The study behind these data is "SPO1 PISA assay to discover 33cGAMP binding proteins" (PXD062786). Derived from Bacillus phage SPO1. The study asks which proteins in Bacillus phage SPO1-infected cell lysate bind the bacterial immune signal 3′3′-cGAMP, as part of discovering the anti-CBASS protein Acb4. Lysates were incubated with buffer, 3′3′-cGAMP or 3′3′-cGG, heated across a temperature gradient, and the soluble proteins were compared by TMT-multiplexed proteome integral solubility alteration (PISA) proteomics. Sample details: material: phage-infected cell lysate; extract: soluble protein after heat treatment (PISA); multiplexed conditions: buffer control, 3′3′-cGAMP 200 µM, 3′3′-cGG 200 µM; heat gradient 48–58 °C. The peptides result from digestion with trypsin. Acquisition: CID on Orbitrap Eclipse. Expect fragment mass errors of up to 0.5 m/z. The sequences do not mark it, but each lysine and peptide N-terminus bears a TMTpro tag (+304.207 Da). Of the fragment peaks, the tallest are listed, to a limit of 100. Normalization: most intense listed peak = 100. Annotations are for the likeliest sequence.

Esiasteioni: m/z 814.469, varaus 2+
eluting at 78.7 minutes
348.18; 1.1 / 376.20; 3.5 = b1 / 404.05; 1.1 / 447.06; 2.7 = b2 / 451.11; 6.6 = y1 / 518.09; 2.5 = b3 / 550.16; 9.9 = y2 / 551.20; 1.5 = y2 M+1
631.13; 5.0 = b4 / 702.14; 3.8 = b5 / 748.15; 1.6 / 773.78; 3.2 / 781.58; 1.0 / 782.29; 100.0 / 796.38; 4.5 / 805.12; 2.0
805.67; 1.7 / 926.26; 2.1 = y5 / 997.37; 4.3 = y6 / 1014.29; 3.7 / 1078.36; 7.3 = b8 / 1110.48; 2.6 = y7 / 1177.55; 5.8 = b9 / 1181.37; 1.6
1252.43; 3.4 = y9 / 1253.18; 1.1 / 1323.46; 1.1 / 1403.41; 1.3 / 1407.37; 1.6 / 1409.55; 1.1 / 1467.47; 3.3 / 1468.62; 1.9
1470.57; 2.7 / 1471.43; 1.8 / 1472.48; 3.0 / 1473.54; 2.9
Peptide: AAALANM(ox)DVK
Match confidence: secure, 99%
Other candidates: none
Elemental formula: C58[13C]14H124N14[15N]4O21S
Intensity explained: 30%
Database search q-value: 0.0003